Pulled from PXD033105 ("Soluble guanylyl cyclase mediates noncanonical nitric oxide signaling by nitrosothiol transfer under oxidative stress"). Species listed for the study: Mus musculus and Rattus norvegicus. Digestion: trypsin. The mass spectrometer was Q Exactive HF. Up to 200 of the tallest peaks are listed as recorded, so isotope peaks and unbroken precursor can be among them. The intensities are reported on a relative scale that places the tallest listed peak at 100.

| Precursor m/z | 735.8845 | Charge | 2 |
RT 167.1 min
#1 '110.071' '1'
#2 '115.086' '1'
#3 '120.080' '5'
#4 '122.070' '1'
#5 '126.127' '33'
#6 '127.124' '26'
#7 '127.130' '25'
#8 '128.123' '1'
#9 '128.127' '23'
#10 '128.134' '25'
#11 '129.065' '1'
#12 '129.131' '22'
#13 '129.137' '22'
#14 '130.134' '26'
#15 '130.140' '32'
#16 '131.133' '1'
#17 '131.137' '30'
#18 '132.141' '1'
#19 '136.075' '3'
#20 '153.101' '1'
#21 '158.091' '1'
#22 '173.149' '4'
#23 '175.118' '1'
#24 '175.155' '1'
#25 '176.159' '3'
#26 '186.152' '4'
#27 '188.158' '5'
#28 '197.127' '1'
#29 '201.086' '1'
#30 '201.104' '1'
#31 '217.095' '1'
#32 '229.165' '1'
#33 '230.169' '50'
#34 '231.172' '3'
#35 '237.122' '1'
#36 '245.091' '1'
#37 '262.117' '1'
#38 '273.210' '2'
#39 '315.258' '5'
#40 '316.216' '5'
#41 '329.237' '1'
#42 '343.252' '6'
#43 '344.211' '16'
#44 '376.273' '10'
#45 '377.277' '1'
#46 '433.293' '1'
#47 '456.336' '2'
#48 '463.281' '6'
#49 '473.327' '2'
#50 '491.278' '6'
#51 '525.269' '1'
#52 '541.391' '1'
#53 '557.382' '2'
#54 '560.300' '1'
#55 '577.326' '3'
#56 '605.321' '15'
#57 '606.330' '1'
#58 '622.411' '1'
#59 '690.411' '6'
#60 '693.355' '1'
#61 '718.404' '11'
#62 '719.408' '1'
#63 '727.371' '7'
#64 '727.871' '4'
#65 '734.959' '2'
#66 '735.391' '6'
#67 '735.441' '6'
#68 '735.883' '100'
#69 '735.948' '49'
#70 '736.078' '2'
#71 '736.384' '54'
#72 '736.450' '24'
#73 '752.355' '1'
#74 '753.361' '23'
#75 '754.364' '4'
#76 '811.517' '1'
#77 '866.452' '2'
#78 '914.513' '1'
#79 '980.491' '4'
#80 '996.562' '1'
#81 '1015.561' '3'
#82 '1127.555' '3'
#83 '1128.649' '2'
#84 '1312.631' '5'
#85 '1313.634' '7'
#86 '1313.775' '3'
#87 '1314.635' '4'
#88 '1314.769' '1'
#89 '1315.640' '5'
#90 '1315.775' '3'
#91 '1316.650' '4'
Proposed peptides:
  [TMT6plex]-NFNLPMC[Methylthio]K[TMT6plex] [near certain]
Modified residues: a TMT 6/10/11-plex tag on the N-terminus, methylthio (MMTS) blocking on C7 and a TMT 6/10/11-plex tag on K8; Calculated mass: 1469.7599 Da; Explained intensity: 77%; Precursor neutral mass: 1469.754 Da
Fragment assignments: 120.08 immonium F, 126.13 reporter, 127.12 reporter, 127.13 reporter, 128.12 reporter, 128.13 reporter, 128.13 reporter, 129.13 reporter, 129.14 reporter, 130.13 reporter, 130.14 reporter, 131.13 reporter, 131.14 reporter, 132.14 reporter iso1, 230.17 intact tag, 231.17 intact tag iso1, 262.12 int FN, 316.22 a1+, 344.21 b1+, 376.27 y1+, 377.28 y1+ iso1, 463.28 a2+, 491.28 b2+, 525.27 y2+, 577.33 a3+, 605.32 b3+, 606.33 b3+ iso1, 690.41 a4+, 718.40 b4+, 719.41 b4+ iso1, 727.37 p-NH3++, 727.87 p-NH3++ iso1, 735.88 p++, 736.38 p++ iso1, 753.36 y4+, 754.36 y4+ iso1, 866.45 y5+, 980.49 y6+, 1127.56 y7+